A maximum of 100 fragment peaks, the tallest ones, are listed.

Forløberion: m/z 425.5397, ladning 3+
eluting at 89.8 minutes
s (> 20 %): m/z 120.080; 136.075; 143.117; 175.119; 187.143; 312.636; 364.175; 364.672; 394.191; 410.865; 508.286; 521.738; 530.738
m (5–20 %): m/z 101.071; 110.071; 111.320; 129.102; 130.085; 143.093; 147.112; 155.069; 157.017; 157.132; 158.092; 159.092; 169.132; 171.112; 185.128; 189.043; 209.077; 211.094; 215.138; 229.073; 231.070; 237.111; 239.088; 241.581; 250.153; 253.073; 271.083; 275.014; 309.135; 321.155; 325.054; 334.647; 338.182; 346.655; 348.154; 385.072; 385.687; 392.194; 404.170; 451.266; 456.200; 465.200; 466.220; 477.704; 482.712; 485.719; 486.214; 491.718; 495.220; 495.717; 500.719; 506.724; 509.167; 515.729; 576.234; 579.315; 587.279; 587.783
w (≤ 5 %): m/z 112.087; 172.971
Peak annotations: 175.119: y1, 338.182: y2, 451.266: y3, 508.286: y4, 579.315: y5, 495.220: y9(2+), 530.738: y10(2+), 587.279: y11(2+), 215.138: b2, 158.092: y1-17, 321.155: y2-17, 486.214: y9-18(2+), 521.738: y10-18(2+), 187.143: a2, 112.087: R-17 immonium, 136.075: Y immonium, 587.783: y11(2+) M+1
Assignment: TIASDGIAGLYR plus a calcium ion in place of two protons (+37.947 Da), site not determined, probability 0.90

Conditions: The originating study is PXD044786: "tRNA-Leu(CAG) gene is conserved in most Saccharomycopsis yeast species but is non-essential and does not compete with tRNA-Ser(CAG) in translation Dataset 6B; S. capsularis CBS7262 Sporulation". The biological source of the sample is Saccharomycopsis capsularis. The sample was digested using trypsin. Acquisition: HCD on Q Exactive.